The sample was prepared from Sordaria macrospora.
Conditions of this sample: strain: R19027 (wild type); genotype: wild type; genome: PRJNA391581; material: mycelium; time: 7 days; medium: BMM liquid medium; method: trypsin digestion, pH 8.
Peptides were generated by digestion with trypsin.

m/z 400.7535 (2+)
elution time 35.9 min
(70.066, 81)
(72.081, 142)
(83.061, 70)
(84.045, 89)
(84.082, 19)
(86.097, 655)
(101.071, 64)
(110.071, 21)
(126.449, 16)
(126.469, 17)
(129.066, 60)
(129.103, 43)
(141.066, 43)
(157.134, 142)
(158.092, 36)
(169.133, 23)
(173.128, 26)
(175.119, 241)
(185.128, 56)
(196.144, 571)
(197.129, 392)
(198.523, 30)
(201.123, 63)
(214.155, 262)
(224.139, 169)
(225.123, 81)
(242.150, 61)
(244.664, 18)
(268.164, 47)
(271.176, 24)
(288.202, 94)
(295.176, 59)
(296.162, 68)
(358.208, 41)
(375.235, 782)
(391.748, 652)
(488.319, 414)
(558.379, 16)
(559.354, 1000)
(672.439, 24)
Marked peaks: [(84.045, "Q-NH3 immonium"), (86.097, "L/I immonium"), (101.071, "a1"), (157.134, "int. LA-CO"), (158.092, "y1-NH3"), (173.128, "int. LS-CO"), (175.119, "y1"), (185.128, "int. LA"), (201.123, "int. LS"), (214.155, "a2"), (224.139, "b2-H2O"), (225.123, "b2-NH3"), (242.150, "b2"), (244.664, "y4²⁺"), (271.176, "y2-NH3"), (288.202, "y2"), (295.176, "b3-H2O"), (296.162, "b3-NH3"), (358.208, "y3-NH3"), (375.235, "y3"), (391.748, "prec-H2O²⁺"), (488.319, "y4"), (559.354, "y5"), (672.439, "y6")]
Proposed sequence: QLALSIR
Reliability: 99%
Mods: none; Formula: C35H65N11O10; Precursor error: +1.1 ppm; Intensity explained: 76%; Taxon: Sordaria macrospora